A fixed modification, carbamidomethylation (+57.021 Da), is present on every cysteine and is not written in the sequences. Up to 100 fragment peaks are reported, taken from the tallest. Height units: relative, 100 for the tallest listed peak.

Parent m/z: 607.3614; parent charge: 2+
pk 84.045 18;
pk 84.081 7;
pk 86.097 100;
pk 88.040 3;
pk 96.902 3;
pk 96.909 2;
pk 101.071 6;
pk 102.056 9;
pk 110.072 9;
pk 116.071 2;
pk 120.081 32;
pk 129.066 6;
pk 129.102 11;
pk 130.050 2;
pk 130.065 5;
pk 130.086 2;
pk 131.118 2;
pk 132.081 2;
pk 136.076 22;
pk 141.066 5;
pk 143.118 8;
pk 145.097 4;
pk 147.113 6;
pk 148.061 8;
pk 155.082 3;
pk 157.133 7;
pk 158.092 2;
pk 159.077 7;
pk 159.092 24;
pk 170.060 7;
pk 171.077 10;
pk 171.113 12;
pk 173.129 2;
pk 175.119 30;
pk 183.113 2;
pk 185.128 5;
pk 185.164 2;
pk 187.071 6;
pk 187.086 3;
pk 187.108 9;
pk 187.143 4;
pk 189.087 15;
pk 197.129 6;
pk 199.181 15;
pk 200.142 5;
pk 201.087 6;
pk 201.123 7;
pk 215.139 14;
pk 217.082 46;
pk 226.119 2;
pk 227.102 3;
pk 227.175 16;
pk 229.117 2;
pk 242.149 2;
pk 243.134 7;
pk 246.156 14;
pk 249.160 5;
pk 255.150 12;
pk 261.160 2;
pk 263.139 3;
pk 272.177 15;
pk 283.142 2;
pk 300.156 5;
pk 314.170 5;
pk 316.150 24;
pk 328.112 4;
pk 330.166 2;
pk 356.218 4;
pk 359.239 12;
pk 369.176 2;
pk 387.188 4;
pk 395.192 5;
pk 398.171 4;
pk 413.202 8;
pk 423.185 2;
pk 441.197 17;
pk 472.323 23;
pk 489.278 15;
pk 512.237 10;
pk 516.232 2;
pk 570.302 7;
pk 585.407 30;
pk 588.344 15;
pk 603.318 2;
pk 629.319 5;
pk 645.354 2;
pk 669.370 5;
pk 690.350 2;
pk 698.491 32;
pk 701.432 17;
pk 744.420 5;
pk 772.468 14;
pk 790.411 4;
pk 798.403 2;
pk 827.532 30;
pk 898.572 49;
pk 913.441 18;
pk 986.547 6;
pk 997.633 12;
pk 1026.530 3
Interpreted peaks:
- 175.12: y1
- 246.16: y2
- 359.24: y3
- 472.32: y4
- 585.41: y5
- 698.49: y6
- 827.53: y7
- 898.57: y8
- 997.63: y9
- 217.08: b2
- 316.15: b3
- 387.19: b4
- 516.23: b5
- 629.32: b6
- 158.09: y1-NH3
- 369.18: b4-H2O
- 189.09: a2
- 143.12: int. VA-CO
- 157.13: int. IA-CO
- 171.11: int. VA
- 185.13: int. IA
- 199.18: int. LL-CO
- 201.09: int. AE
- 215.14: int. EL-CO
- 227.18: int. LL
- 243.13: int. EL
- 300.16: int. VAE
- 314.17: int. AEL
- 356.22: int. ELL
- 84.05: imm E-H2O
- 86.10: imm L/I
- 88.04: imm D
- 102.06: imm E
Matches:
* TDVAELLLIAR	very strong
Formula: C54H96N14O17
Monoisotopic mass: 1212.7078 Da
Explained intensity: 56%
Cleavages seen: 9 of 10
Neutral mass: 1212.708 Da
Stretches of unproven order: T1-D2

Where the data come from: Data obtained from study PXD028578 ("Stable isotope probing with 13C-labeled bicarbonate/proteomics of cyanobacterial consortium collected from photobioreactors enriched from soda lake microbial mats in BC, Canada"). The sample analysed here came from Phormidium sp. OSCR. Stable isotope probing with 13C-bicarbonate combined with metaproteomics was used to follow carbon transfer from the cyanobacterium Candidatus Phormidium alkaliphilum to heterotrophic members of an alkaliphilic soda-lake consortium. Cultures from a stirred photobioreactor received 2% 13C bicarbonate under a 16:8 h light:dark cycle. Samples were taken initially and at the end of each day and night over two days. Recorded for this sample: material: cell pellet; treatment: 13C-bicarbonate (2% 13C); setting: stirred photobioreactor, 16:8 h light:dark. Digest: trypsin. Spectra from Q Exactive, fragmentation method HCD.